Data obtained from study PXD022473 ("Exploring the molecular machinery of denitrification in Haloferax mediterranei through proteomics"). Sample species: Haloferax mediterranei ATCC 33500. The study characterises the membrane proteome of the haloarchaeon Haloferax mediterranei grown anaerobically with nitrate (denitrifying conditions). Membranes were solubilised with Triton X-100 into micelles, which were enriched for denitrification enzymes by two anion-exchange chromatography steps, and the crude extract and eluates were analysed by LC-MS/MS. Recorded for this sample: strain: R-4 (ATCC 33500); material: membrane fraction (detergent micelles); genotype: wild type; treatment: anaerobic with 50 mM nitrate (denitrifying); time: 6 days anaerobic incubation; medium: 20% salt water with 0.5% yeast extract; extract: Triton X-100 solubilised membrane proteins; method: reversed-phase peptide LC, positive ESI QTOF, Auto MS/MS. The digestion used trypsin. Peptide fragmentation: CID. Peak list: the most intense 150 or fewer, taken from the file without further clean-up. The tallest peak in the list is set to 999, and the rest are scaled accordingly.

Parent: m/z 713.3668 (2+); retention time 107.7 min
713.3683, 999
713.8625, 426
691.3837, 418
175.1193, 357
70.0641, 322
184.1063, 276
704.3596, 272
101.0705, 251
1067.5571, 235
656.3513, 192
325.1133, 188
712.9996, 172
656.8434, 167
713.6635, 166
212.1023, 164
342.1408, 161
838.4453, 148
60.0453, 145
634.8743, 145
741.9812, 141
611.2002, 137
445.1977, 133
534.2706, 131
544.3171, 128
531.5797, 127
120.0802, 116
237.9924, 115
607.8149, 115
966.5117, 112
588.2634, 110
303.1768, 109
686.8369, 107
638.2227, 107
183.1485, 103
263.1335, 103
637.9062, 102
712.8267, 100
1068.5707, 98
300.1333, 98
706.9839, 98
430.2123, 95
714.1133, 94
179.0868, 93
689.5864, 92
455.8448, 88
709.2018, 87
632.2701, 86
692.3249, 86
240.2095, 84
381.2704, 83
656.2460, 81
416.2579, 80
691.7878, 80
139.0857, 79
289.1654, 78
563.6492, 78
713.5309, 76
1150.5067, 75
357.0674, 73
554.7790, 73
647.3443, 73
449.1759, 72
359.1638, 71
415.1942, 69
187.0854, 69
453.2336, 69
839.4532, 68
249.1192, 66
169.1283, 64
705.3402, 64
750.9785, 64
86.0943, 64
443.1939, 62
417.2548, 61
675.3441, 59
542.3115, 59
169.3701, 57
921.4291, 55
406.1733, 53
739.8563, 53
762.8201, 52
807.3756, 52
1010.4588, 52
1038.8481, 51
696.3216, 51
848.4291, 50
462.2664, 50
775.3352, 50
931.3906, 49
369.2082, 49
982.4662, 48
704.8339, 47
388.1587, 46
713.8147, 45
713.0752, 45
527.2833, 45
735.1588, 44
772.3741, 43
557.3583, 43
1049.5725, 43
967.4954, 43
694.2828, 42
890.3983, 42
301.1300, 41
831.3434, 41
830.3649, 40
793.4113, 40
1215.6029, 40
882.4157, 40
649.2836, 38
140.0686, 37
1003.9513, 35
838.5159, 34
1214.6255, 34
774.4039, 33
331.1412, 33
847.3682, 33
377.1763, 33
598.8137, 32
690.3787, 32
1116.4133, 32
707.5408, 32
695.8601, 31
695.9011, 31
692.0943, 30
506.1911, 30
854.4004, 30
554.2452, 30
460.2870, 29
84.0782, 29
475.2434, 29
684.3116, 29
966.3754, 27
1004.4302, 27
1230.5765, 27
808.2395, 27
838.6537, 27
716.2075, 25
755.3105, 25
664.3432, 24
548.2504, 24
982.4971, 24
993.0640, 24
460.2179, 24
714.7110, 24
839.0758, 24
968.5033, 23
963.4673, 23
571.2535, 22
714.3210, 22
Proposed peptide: NPFTQFFQLQR 0.99
PTMs: none
Formula: C67H96N18O17
Calculated monoisotopic mass: 1424.7201 Da
Error: -0.7 ppm
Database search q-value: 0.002
Protein match: PHA granule-associated protein PhaP (phaP, I3R9Z2)
Peptide ends: one end was not made by the enzyme
Order not shown by the fragments: none
Peak assignments: 70.0641 = imm P, 86.0943 = imm L/I, 101.0705 = imm Q, 120.0802 = imm F, 175.1193 = y1, 184.1063 = a2, 212.1023 = b2, 303.1768 = y2, 342.1408 = b3-NH3, 359.1638 = b3, 416.2579 = y3, 443.1939 = b4-NH3, 460.2179 = b4, 475.2434 = y7-NH3++, 527.2833 = y4-NH3, 544.3171 = y4, 571.2535 = b5-NH3, 588.2634 = b5, 598.8137 = y9-H2O++, 607.8149 = y9++, 647.3443 = y10-H2O++, 656.3513 = y10++, 691.3837 = y5, 704.3596 = precursor-H2O++, 713.3683 = precursor++, 838.4453 = y6, 882.4157 = b7, 966.5117 = y7, 982.4662 = a8, 1010.4588 = b8, 1067.5571 = y8, 1214.6255 = y9